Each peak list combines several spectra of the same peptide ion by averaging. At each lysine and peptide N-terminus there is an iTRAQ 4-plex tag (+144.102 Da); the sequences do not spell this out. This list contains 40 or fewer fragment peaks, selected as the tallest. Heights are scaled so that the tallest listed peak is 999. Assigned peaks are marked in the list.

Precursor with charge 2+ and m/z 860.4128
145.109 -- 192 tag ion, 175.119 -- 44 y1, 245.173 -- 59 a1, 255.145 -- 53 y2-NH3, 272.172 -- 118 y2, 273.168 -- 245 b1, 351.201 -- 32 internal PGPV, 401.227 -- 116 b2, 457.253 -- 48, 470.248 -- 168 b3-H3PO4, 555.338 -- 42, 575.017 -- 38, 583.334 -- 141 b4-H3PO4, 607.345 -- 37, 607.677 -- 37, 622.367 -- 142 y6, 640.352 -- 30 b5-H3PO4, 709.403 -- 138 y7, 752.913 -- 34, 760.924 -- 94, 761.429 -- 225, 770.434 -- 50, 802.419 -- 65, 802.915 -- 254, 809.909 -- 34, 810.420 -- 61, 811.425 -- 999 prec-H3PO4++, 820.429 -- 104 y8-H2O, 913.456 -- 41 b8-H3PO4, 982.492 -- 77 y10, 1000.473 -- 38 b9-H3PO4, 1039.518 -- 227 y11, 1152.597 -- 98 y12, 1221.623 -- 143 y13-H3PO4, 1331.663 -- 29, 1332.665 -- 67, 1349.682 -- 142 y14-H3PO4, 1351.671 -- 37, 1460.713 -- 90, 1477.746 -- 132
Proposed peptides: {"QQS[+79.9663]LGGSESPGPVPR": "99%"}
Calculated monoisotopic mass: 1718.8111 Da; Matched intensity: 71%; Cleavages seen: 9 of 14; Species: Mus musculus; Order taken from the database: G6-E8, P10-V13

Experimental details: Organism(s): Mus musculus. The fragments were produced by HCD.